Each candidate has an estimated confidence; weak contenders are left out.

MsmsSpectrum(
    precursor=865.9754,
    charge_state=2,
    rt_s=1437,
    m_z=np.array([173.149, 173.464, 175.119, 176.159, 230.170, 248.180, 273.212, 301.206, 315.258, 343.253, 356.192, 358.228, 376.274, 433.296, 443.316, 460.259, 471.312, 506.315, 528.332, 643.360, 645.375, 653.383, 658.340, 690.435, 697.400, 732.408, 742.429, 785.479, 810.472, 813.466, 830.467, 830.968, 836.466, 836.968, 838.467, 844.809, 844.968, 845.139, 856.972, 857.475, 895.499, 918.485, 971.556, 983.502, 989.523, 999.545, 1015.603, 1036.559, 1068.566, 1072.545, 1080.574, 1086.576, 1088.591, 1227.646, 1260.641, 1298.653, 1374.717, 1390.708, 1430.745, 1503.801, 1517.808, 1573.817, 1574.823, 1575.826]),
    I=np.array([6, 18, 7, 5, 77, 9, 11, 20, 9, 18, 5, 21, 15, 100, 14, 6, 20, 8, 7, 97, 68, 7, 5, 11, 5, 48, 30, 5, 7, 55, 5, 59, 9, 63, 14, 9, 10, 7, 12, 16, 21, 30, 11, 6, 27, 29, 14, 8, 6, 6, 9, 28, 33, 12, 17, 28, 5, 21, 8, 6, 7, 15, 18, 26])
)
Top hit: (tmt)-AGIGDVAWSPDGK(tmt)
Est. probability: 0.99
PTMs: a TMT 6/10/11-plex tag on the N-terminus and a TMT 6/10/11-plex tag on K13; Formula: C72[13C]8H125N17[15N]2O23; Precursor mass error: -2.4 ppm; Backbone bonds with an ion: 11 of 12; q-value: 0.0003; Protein's organism: Chaetomium thermophilum; Residues whose order the peaks leave open: P10-D11
Matched peaks:
mz,ion
230.170,intact tag
273.212,a1
301.206,b1
358.228,b2
376.274,y1
433.296,y2
443.316,a3
471.312,b3
528.332,b4
643.360,b5
645.375,y4
732.408,y5
742.429,b6
813.466,b7
856.972,precursor-H2O^2+
857.475,precursor-H2O^2+ M+1
918.485,y6
971.556,a8
989.523,y7
999.545,b8
1068.566,b9-H2O
1086.576,b9
1088.591,y8
1260.641,y10
1298.653,b11
1430.745,y12

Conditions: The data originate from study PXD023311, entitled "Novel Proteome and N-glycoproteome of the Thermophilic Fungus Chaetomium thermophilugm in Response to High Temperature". The origin of the sample is Thermochaetoides thermophila. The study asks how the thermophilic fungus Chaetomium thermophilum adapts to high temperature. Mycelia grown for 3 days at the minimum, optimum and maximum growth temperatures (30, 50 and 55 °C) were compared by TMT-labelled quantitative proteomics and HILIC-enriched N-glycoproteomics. Conditions of this sample: strain: CGMCC 3.17990; material: mycelium; medium: CCM medium; time: 3 days growth; temperature: 30, 50 and 55 °C mixed in one TMT set; fraction: 18. Protease: trypsin. Tandem mass spectra were obtained on Q Exactive Plus by means of HCD fragmentation.